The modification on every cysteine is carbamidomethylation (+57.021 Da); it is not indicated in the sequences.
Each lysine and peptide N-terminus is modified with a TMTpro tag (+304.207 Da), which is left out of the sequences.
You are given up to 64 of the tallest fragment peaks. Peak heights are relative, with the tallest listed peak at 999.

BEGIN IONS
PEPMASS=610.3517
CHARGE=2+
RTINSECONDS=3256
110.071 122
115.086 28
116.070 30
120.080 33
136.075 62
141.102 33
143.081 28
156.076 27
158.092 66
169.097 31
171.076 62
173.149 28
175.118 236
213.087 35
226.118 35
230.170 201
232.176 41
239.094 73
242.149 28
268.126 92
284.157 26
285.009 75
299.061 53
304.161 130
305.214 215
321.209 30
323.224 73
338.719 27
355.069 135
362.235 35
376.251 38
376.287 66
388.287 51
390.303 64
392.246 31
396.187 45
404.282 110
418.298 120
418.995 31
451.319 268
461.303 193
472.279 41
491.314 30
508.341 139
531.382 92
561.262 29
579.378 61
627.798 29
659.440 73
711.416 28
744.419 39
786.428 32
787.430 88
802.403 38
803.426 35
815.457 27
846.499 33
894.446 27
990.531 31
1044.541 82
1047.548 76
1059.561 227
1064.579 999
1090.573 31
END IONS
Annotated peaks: 175.118 is y(1); 304.161 is y(2); 561.262 is y(4); 802.403 is y(6); 418.298 is b(1); 531.382 is b(2); 659.440 is b(3); 158.092 is y(1)-NH3; 390.303 is a(1); 305.214 is cleaved tag
Leading candidate: LLQQEER (confidence 80%); else LQLEQER (confidence 10%)

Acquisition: The sample was taken from Mus musculus. The protease here was trypsin. MS instrument: Orbitrap Fusion Lumos.